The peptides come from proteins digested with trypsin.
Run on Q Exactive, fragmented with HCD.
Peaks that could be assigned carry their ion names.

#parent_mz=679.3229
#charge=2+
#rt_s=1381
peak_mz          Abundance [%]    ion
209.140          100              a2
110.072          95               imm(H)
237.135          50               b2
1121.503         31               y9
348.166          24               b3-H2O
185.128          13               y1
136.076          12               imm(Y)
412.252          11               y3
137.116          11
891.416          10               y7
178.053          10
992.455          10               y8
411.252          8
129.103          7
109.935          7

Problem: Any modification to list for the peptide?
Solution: Yes; a heavy SILAC label on R11.

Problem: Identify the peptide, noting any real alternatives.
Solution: HVETNSYDVQR(+10)
Assignment confidence: 0.99

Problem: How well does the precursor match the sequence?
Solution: Calc. m/z 679.3222, error +1.1 ppm.